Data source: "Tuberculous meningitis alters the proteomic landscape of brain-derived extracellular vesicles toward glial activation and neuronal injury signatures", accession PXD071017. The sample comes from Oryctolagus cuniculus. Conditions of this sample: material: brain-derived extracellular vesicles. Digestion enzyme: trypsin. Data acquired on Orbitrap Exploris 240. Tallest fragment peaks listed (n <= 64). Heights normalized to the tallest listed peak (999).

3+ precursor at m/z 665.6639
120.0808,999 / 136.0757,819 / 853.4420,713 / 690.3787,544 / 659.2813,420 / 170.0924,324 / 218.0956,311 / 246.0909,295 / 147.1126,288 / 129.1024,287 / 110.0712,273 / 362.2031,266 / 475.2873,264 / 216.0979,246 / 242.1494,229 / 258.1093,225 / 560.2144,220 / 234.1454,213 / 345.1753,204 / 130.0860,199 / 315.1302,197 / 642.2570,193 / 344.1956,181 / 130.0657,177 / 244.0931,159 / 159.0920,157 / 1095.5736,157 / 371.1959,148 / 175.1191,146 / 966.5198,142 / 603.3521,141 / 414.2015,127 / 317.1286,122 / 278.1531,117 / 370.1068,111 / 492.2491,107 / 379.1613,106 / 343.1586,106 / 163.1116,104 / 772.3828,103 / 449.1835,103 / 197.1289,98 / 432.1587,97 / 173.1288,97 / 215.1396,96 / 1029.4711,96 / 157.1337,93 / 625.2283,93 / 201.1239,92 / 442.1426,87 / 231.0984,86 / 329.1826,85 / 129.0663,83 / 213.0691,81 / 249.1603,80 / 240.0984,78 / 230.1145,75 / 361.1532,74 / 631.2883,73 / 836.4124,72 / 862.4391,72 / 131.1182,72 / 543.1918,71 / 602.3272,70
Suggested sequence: NMADQVIQEIYSQIQSK
Confidence: 99%
Chemical formula: C85H139N23O30S | Precursor mass error: -4.0 ppm | Bonds covered: 14 of 16 | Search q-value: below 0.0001 | Protein: Transketolase (TKT, G1TAH7) | Position in protein: 265-281 | Neutral mass: 1993.970 Da | Order not shown by the fragments: N1-M2, I7-Q8
Labelled peaks:
  147.1126 y(1)
  234.1454 y(2)
  362.2031 y(3)
  475.2873 y(4)
  603.3521 y(5)
  690.3787 y(6)
  853.4420 y(7)
  966.5198 y(8)
  1095.5736 y(9)
  246.0909 b(2)
  317.1286 b(3)
  432.1587 b(4)
  560.2144 b(5)
  659.2813 b(6)
  1029.4711 b(9)
  129.1024 y(1)-18
  130.0860 y(1)-17
  344.1956 y(3)-18
  345.1753 y(3)-17
  836.4124 y(7)-17
  543.1918 b(5)-17
  642.2570 b(6)-17
  218.0956 a(2)
  631.2883 a(6)
  216.0979 int SQ
  230.1145 int QE-28
  240.0984 int QE-18
  242.1494 int IQ
  244.0931 int DQ
  258.1093 int QE
  315.1302 int ADQ
  329.1826 int SQI
  343.1586 int DQV
  361.1532 int YSQ-18
  371.1959 int IQE
  379.1613 int YSQ
  414.2015 int ADQV
  492.2491 int IYSQ
  136.0757 Y immonium